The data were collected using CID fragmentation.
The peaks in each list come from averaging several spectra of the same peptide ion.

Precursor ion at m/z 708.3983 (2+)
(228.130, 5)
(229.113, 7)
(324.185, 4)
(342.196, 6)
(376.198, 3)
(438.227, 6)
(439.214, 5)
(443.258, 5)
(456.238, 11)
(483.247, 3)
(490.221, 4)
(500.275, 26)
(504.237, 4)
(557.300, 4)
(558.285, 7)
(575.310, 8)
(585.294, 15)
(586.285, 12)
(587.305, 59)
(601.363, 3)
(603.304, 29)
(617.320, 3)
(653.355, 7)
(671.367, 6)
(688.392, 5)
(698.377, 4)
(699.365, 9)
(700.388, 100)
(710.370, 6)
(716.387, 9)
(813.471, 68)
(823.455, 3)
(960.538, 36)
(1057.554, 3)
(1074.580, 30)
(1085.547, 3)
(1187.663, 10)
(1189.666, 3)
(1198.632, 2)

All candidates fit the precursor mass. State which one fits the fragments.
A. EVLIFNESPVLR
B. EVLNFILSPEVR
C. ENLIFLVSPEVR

B (EVLNFILSPEVR). Matches among the b and y ions: 6 for A, 12 for B and 3 for C.

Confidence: 0.99
Peak assignments: 500.275 y4, 587.305 y5 +S, 700.388 y6 +L, 813.471 y7 +I, 960.538 y8 +F, 1074.580 y9 +N, 1187.663 y10 +L, 229.113 b2 +EV, 342.196 b3 +L, 456.238 b4 +N, 603.304 b5 +F, 716.387 b6 +I, 483.247 y4-NH3, 1057.554 y9-NH3, 324.185 b3-H2O, 438.227 b4-H2O, 439.214 b4-NH3, 585.294 b5-H2O, 698.377 b6-H2O, 575.310 a5, 688.392 a6, 228.130 internal LN